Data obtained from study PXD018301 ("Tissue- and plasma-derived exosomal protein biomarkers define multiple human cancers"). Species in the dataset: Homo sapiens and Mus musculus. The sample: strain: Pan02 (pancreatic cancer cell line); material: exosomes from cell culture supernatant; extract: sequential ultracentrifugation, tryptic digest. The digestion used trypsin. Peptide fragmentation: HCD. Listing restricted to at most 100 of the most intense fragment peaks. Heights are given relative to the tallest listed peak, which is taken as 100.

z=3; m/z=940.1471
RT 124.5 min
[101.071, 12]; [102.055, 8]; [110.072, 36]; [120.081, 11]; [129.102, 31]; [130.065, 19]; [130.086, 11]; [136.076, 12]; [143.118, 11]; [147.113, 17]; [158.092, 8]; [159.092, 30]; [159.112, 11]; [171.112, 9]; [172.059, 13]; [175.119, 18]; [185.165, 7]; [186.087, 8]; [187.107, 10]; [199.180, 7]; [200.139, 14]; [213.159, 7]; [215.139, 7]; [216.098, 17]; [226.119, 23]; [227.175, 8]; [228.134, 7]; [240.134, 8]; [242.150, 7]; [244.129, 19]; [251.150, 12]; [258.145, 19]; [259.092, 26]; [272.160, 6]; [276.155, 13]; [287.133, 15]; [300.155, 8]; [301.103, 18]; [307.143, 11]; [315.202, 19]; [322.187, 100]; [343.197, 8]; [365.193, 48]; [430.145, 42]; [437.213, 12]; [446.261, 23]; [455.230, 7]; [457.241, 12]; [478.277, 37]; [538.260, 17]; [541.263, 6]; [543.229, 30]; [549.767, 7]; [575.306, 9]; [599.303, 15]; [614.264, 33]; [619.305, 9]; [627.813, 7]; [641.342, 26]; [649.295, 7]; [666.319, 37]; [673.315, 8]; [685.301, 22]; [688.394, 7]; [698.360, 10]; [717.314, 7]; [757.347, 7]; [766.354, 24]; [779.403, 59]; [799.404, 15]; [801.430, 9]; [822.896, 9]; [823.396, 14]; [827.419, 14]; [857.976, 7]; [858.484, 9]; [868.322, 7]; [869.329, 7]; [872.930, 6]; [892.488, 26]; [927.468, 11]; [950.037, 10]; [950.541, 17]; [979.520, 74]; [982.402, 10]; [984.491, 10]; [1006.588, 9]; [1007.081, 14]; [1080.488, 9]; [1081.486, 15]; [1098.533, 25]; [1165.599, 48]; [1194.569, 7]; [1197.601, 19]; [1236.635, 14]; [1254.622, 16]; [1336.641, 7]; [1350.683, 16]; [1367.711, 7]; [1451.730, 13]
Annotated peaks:
- 175.119: y1 +R
- 322.187: y2 +F
- 437.213: y3 +D
- 538.260: y4 +T
- 666.319: y5 +Q
- 779.403: y6 +I
- 892.488: y7 +I
- 979.520: y8 +S
- 1165.599: y9 +W
- 1236.635: y10 +A
- 1350.683: y11 +N
- 1451.730: y12 +T
- 228.134: b2 +(cam)-GL
- 365.193: b3 +H
- 478.277: b4 +L
- 641.342: b5 +Y
- 698.360: b6 +G
- 799.404: b7 +T
- 927.468: b8 +Q
- 984.491: b9 +G
- 1098.533: b10 +N
- 549.767: b10(2+)
- 1197.601: b11 +V
- 599.303: b11(2+)
- 1254.622: b12 +G
- 627.813: b12(2+)
- 1367.711: b13 +L
- 827.419: b16(2+) +TNA
- 158.092: y1-NH3
- 649.295: y5-NH3
- 455.230: b8-H2O(2+)
- 619.305: b12-NH3(2+)
- 200.139: a2
- 143.118: internal GL-CO
- 171.112: internal GL
- 186.087: internal QG
- 199.180: internal II-CO
- 215.139: internal LT
- 216.098: internal TN
- 227.175: internal II
- 242.150: internal IQ
- 251.150: internal LH
- 272.160: internal GLT
- 287.133: internal GTQ
- 343.197: internal IQT
- 101.071: Q immonium
- 110.072: H immonium
- 120.081: F immonium
- 136.076: Y immonium
- 159.092: W immonium
Candidates, best first:
  (cam)-GLHLYGTQGNVGLTNAWSIIQTDFR (45%)
  GLH(cam)LYGTQGNVGLTNAWSIIQTDFR (30%)